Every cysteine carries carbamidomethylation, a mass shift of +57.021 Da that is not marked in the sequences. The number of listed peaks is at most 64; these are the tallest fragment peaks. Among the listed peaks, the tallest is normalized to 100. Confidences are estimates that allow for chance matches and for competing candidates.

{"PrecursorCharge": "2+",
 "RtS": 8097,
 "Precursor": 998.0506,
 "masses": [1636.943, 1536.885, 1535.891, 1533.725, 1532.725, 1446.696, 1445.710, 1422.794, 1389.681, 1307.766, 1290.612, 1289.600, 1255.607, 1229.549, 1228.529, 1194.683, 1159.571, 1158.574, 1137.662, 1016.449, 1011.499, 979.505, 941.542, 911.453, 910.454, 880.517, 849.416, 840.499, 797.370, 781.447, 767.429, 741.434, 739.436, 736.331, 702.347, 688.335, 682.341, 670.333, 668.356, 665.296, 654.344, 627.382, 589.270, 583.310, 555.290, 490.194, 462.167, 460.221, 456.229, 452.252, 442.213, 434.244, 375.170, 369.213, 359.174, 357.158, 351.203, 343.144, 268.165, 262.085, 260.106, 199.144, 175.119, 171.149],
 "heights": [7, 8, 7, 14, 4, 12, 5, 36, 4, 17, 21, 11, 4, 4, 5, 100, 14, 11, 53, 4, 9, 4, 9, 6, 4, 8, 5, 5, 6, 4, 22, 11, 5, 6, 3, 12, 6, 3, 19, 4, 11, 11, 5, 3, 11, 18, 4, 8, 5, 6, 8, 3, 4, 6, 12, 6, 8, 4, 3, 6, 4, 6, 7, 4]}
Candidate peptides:
1. VVCTIDIGPVTVNPELIR - 99%
Precursor error: -0.2 ppm; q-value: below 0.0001; Protein: Aldehyde dehydrogenase (aldH2, O66595); Taxon: Aquifex aeolicus; Neutral mass: 1994.087 Da; Order not fixed by the main ion series: P9-V10, P14-I17
Fragment matches: a2 171.15, y1 175.12, b2 199.14, int VC 260.11, int CT 262.09, int IGP 268.17, int CTI-18 357.16, b3 359.17, int CTI 375.17, b4-18 442.21, b4 460.22, int CTID 490.19, b5-18 555.29, y5 627.38, b6 688.34, y6 741.43, y7 840.50, y8 941.54, y10 1137.66, y11 1194.68, y12 1307.77, y13 1422.79, y14 1535.89, y14 iso1 1536.89, y15 1636.94
Likely co-fragmented peptide: SDMGASGVMFTLDTETGFK (2+, m/z 997.45): y3 351.20, y4 452.25, b5 462.17, y6 682.34, y7 797.37, y8 910.45, y9 1011.50, y10 1158.57, y11 1289.60, y14 1532.73

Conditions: The sample material stems from Aquifex aeolicus. Conditions of this sample: strain: VF5; material: cells; medium: SME mineral medium with thiosulfate under H2/CO2; time: late exponential phase; extract: total protein extract (5% SDS), S-Trap digestion. Enzyme: trypsin. These are HCD spectra acquired on Q Exactive.